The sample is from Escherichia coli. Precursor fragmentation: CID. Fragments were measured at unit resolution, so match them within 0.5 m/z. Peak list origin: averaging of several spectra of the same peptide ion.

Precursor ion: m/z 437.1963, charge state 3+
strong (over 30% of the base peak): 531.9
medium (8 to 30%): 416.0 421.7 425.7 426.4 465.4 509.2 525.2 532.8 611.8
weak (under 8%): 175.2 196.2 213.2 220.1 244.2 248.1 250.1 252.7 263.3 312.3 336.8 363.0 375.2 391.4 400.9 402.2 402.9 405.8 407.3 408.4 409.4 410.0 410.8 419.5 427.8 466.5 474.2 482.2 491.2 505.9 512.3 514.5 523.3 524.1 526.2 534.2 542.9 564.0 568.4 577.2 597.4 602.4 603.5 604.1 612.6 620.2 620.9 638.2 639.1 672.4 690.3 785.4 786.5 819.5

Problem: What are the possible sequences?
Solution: SC(cam)DQFFVNHR
Probability: 0.99
Lower-ranked matches: nothing close

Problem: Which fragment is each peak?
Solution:
y8 2+	531.9
y9 2+	611.8
y4	525.2
y3	426.4
b2	248.1
b5	638.2
y5 2+	336.8
y5	672.4
b6	785.4
y6	819.5
b4	491.2
y4 isotope	526.2
b5 isotope	639.1
y2	312.3
b6 isotope	786.5